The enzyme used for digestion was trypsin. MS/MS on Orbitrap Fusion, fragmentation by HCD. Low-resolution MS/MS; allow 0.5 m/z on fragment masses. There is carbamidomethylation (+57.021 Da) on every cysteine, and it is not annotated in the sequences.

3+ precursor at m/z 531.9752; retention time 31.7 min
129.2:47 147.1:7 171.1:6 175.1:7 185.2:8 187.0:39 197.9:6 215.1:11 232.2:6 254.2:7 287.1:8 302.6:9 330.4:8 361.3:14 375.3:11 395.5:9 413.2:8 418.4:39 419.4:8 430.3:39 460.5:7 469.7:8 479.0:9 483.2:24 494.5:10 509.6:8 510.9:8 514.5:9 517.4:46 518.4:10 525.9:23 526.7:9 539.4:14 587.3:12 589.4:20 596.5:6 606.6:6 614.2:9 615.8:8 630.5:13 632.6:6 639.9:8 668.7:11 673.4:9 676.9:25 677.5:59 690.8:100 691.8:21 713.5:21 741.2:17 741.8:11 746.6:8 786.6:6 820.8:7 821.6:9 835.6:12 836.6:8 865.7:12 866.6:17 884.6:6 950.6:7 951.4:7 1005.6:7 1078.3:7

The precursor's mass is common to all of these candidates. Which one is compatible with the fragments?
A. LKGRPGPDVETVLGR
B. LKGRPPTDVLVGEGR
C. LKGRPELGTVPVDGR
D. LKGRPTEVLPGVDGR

B, peptide LKGRPPTDVLVGEGR. Matches among the b and y ions: 6 for A, 12 for B, 5 for C and 5 for D.

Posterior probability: 99%
Identified fragments: 517.4: y5; 418.4: y4; 676.9: y13^2; 483.2: b9^2; 741.2: y14^2; 539.4: b10^2; 361.3: y3; 630.5: y6; 865.7: b8; 518.4: y5 M+1; 494.5: y14^3; 419.4: y4 M+1; 175.1: y1; 232.2: y2; 632.6: b6-NH3